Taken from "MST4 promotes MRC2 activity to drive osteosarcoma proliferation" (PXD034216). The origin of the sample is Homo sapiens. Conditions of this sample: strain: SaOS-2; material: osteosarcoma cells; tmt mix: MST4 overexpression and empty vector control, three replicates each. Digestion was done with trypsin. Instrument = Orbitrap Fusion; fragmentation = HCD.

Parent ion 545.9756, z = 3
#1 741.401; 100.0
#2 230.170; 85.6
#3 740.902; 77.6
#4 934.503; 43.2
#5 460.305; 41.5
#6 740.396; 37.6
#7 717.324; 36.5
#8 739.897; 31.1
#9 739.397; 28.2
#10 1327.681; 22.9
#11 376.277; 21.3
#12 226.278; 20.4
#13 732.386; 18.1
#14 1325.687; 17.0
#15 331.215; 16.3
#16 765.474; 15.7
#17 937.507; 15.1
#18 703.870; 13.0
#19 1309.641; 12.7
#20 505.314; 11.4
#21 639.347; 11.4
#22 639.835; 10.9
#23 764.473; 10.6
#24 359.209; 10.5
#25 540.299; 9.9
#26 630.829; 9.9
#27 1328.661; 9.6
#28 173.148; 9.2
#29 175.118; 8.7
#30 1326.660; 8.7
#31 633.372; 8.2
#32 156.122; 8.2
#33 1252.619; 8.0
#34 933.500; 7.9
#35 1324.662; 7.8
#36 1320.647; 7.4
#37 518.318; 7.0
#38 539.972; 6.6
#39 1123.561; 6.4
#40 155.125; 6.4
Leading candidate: (+229.16)-ENEDGK(+229.16)EK(+229.16)
Reliability: 95%
PTMs: a TMT 6/10/11-plex tag on the N-terminus, a TMT 6/10/11-plex tag on K6 and a TMT 6/10/11-plex tag on K8
Molecular formula: C61[13C]12H121N14[15N]3O24
Precursor mass error: -2.1 ppm
Share of listed intensity explained: 31%
Bond coverage: 4 of 7
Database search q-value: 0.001
Observed mass: 1634.905 Da
Ions assigned: 230.170 [intact tag] | 331.215 [a1] | 359.209 [b1] | 376.277 [y1] | 460.305 [y4(2+)] | 505.314 [y2] | 539.972 [prec-H2O(3+)] | 540.299 [prec-NH3(3+)] | 630.829 [b7(2+)] | 639.347 [y7(2+)] | 717.324 [b4]